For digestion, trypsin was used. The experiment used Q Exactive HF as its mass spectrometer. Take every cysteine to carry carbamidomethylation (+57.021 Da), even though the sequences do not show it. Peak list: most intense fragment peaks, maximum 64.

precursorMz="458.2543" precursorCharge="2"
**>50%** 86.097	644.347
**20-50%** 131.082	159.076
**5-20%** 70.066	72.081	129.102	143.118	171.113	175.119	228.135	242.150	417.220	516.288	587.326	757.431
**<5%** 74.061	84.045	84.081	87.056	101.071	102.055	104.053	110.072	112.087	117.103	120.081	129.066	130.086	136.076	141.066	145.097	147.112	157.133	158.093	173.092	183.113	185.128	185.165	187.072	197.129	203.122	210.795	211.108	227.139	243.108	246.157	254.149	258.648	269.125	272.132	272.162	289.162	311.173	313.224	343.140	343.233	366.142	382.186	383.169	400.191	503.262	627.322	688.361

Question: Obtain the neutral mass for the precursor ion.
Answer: Using (m/z − 1.00728) × 2, the mass is 914.494 Da.

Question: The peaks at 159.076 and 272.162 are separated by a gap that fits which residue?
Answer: Observed difference: 113.086. Matching residue: leucine or isoleucine (L/I). Residue mass: 113.084.

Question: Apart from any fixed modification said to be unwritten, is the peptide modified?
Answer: The answer is no.

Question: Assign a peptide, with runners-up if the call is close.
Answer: SALGAVQNR [99%]

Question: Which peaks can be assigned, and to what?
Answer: immonium L/I = 86.097 | y6 = 644.347 | a2 = 131.082 | b2 = 159.076 | immonium V = 72.081 | y4 = 516.288 | y5 = 587.326 | y3 = 417.220 | internal LG = 171.113 | y1 = 175.119 | y7 = 757.431 | internal ALG = 242.150 | internal VQ = 228.135 | internal LG-CO = 143.118 | internal AL-CO = 157.133 | immonium Q = 101.071 | y2 = 289.162 | y3-NH3 = 400.191 | immonium N = 87.056 | y2-NH3 = 272.132 | y6-NH3 = 627.322 | b3-H2O = 254.149 | immonium Q-NH3 = 84.045 | b3 = 272.162 | internal AL = 185.128 | b4-H2O = 311.173 | internal GA = 129.066 | y1-NH3 = 158.093 | immonium R-NH3 = 112.087 | internal QN = 243.108 | b2-H2O = 141.066 | y4++ = 258.648